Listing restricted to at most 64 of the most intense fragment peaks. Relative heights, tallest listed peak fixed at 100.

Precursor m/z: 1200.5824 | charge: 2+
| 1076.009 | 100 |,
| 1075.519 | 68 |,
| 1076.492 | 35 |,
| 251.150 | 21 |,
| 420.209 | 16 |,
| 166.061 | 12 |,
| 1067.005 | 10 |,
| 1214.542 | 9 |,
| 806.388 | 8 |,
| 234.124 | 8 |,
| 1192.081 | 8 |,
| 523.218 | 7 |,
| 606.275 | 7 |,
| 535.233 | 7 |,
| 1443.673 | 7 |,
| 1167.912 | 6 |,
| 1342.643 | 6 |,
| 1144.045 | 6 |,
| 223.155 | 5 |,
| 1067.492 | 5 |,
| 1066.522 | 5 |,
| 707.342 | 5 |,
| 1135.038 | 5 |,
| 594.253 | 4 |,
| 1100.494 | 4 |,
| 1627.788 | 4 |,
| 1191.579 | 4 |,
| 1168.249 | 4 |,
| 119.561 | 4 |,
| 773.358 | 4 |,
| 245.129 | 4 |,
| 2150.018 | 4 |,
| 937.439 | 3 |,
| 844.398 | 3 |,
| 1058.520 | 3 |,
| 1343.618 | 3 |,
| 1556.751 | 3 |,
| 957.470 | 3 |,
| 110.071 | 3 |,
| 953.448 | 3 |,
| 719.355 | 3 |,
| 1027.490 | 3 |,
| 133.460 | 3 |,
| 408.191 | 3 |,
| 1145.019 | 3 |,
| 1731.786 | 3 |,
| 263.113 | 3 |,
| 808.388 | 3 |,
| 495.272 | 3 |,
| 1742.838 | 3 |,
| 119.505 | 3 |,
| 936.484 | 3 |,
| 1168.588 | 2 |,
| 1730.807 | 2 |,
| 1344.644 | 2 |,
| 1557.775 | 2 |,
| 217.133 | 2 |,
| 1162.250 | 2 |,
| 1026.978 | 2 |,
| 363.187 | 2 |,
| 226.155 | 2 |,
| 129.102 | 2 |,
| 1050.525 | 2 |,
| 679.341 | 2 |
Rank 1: IHPFYDALTKNYMSLADGSEK
Est. probability: 99%
Calculated mass: 2399.1467 Da; Intensity explained: 55%; Taxon: Akkermansia muciniphila; Observed mass: 2399.150 Da; Order not fixed by the main ion series: S19-K21
Interpreted peaks: H immonium = 110.07, y1-H2O = 129.10, int(PF-CO) = 217.13, a2 = 223.16, int(PF) = 245.13, b2 = 251.15, y3 = 363.19, int(PFY) = 408.19, y4 = 420.21, b4 = 495.27, int(PFYD) = 523.22, y5 = 535.23, int(PFYDA) = 594.25, y6 = 606.28, int(PFYDAL) = 707.34, y7 = 719.36, b6 = 773.36, y8 = 806.39, b7 = 844.40, y9 = 937.44, y17(2+) = 953.45, b8 = 957.47, y18(2+) = 1026.98, b9 = 1058.52, y19-H2O(2+) = 1066.52, y19-NH3(2+) = 1067.01, y19(2+) = 1075.52, y10 = 1100.49, y20-H2O(2+) = 1135.04, y20(2+) = 1144.05, p-H2O(2+) = 1191.58, p-NH3(2+) = 1192.08, y11 = 1214.54, y12 = 1342.64, y13 = 1443.67, y14 = 1556.75, y15 = 1627.79, y16 = 1742.84, y19 = 2150.02

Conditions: This one is from Akkermansia muciniphila ATCC BAA-835. Conditions of this sample: strain: MucT (ATCC BAA-835); material: cells; medium: basal medium; treatment: vehicle control; time: 12 h. enzyme=trypsin. Instrument: Orbitrap Exploris 480 (fragmentation by HCD).